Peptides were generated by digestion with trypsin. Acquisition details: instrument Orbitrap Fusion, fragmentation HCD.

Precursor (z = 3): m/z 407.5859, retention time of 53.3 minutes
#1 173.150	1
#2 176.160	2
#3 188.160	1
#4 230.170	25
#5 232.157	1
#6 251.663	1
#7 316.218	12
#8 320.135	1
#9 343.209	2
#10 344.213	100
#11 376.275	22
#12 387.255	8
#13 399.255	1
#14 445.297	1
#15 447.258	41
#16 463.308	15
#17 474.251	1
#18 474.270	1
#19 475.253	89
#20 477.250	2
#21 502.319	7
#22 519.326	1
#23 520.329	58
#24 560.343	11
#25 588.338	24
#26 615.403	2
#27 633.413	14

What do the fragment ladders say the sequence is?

Precursor record: m/z 407.5859 | charge 3+ | neutral mass 1219.736 Da.

For the y series, read from the C-terminus and start from water plus a proton (19.018):
y1 376.275: +357.257 = K(+229.16)
y2 463.308: +87.033 = S
y3 520.329: +57.021 = G
y4 633.413: +113.084 = L/I
Step from the final y ion to the whole peptide (MH+): 587.33 = a gap, not read here

Stepping through the b ions from the N-terminus, beginning from a proton (1.007):
b1 344.213: +343.206 = N with the terminal +229.16
b2 475.253: +131.040 = M
b3 588.338: +113.085 = L/I

The matching sequence is [TMT6plex]-NMIIGSK[TMT6plex], which has a calculated mass of 1219.736 Da. Note that the steps do not separate L from I.

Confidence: very high, 99%
Peaks accounted for: 344.213 [b(1)+], 475.253 [b(2)+], 520.329 [y(3)+], 447.258 [a(2)+], 230.170 [cleaved tag], 588.338 [b(3)+], 376.275 [y(1)+], 463.308 [y(2)+], 633.413 [y(4)+], 316.218 [a(1)+], 560.343 [a(3)+], 502.319 [y(3)-H2O+], 615.403 [y(4)-H2O+], 232.157 [y(2)++], 445.297 [y(2)-H2O+], 251.663 [y(3)-H2O++]